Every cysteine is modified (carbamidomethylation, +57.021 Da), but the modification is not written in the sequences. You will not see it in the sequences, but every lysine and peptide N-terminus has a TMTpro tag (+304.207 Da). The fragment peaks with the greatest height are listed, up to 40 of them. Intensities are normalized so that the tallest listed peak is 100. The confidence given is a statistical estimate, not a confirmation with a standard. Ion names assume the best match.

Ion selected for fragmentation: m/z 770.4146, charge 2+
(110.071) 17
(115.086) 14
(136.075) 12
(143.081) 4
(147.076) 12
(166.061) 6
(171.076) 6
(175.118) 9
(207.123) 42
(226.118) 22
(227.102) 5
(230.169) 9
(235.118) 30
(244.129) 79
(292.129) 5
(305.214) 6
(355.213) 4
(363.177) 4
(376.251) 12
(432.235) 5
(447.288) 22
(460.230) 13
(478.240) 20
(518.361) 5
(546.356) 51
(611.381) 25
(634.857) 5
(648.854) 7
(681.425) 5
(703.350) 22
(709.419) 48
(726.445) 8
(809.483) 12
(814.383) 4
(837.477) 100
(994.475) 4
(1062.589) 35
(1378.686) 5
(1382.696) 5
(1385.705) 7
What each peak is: 147.076 y1 +Q | 244.129 y2 +P | 478.240 y4 +PH | 703.350 y6 +PQ | 994.475 y8 +YQ | 376.251 b1 +A | 447.288 b2 +A | 546.356 b3 +V | 709.419 b4 +Y | 837.477 b5 +Q | 1062.589 b7 +PQ | 648.854 b9++ +PH | 226.118 y2-H2O | 227.102 y2-NH3 | 363.177 y3-H2O | 460.230 y4-H2O | 814.383 y7-NH3 | 518.361 a3 | 681.425 a4 | 809.483 a5 | 207.123 internal-PH-CO | 235.118 internal-PH | 292.129 internal-YQ | 110.071 imm H | 136.075 imm Y | 305.214 whole tag
Putative IDs:
#1 AAVYQPQPHPQ, secure
Molecular formula: C64[13C]7H107N17[15N]2O19 | Calculated mass: 1538.8166 Da | Intensity explained: 84% | Residues the ladder does not order: P6-Q7, P8-H9

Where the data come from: Species: Homo sapiens. Digestion of the proteins employed trypsin. Mass spectrometer Orbitrap Exploris 480, fragmentation HCD.